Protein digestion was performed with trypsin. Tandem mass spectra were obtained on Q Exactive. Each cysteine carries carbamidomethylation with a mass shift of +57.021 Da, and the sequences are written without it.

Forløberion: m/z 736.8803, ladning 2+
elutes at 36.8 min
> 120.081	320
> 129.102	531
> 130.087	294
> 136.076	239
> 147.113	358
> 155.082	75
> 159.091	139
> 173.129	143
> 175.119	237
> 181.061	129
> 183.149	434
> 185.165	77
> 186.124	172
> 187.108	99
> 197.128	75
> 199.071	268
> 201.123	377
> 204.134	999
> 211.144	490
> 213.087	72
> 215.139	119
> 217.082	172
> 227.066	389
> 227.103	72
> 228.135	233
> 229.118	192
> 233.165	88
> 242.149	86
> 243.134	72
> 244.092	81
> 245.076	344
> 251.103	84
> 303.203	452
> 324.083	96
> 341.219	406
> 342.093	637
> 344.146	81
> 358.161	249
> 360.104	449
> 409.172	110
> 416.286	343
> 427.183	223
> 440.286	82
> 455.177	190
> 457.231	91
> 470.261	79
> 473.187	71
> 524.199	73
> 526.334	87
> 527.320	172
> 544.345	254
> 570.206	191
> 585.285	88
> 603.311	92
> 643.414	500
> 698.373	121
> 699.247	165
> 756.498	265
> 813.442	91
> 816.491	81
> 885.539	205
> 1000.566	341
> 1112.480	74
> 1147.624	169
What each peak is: 147.113 = y1 | 204.134 = y2 | 303.203 = y3 | 416.286 = y4 | 544.345 = y5 | 643.414 = y6 | 756.498 = y7 | 885.539 = y8 | 1000.566 = y9 | 245.076 = b2 | 360.104 = b3 | 473.187 = b4 | 129.102 = y1-H2O | 130.087 = y1-NH3 | 186.124 = y2-H2O | 187.108 = y2-NH3 | 527.320 = y5-NH3 | 227.066 = b2-H2O | 342.093 = b3-H2O | 455.177 = b4-H2O | 570.206 = b5-H2O | 699.247 = b6-H2O | 217.082 = a2 | 201.123 = int. DL-CO | 215.139 = int. EI-CO | 228.135 = int. VQ | 229.118 = int. DL | 242.149 = int. QL | 243.134 = int. EI | 341.219 = int. IVQ | 344.146 = int. DDL | 358.161 = int. LN(deam)E | 440.286 = int. VQLV | 457.231 = int. N(deam)EIV | 470.261 = int. EIVQ
Matches:
* EDDLN(deam)EIVQLVGK (prob. 0.99)
PTMs: deamidation on N5
Formula: C63H105N15O25
Calculated mass: 1471.7406 Da
Mass error: +3.7 ppm
Matched intensity: 69%
Cleavages seen: 11 of 12
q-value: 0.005
Observed mass: 1471.746 Da